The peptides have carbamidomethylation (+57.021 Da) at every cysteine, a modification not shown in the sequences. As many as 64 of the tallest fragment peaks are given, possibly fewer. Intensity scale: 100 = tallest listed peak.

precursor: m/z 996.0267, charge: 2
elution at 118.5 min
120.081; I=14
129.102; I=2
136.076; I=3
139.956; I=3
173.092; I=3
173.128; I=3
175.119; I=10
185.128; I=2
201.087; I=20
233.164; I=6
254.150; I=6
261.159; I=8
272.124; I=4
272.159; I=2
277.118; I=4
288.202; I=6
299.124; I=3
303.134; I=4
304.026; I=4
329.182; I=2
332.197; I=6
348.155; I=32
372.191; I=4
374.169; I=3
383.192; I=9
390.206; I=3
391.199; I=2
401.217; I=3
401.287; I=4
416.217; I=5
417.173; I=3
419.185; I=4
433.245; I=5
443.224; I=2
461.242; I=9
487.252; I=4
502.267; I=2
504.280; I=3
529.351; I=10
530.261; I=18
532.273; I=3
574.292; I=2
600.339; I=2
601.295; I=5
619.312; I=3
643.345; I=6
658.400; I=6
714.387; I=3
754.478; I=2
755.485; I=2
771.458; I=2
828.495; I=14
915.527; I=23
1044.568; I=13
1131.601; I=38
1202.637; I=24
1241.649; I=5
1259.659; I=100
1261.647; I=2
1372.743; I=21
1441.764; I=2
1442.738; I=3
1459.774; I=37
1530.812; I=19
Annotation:
- 175.12: y(1)
- 288.20: y(2)
- 401.29: y(3)
- 529.35: y(4)
- 828.50: y(7)
- 915.53: y(8)
- 1044.57: y(9)
- 1131.60: y(10)
- 1202.64: y(11)
- 1259.66: y(12)
- 1372.74: y(13)
- 1459.77: y(14)
- 1530.81: y(15)
- 201.09: b(2)
- 348.16: b(3)
- 461.24: b(4)
- 532.27: b(5)
- 619.31: b(6)
- 1241.65: y(12)-18
- 1441.76: y(14)-18
- 1442.74: y(14)-17
- 443.22: b(4)-18
- 601.30: b(6)-18
- 714.39: b(7)-18
- 173.09: a(2)
- 433.25: a(4)
- 504.28: a(5)
- 185.13: LA internal
- 233.16: FL-28 internal
- 254.15: LAS-18 internal
- 261.16: FL internal
- 272.16: LAS internal
- 277.12: EF internal
- 329.18: ASLG internal
- 332.20: FLA internal
- 120.08: F immonium
Putative peptide: AEFLASLGASESGLEQIIR [high]
PTMs: none
Precursor error: +0.9 ppm
Share of listed intensity explained: 81%
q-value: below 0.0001
From protein: Ribosome-binding ATPase YchF (ychF, A0AAI8QGP4)
Organism: Helicobacter cinaedi
Measured neutral mass: 1990.039 Da

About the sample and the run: Sample species: Helicobacter cinaedi CCUG 18818 = ATCC BAA-847. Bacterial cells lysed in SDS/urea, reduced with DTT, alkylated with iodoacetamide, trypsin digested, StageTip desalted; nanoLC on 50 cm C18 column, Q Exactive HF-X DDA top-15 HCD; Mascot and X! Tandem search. The sample: strain: ATCC BAA-847. Digestion: trypsin.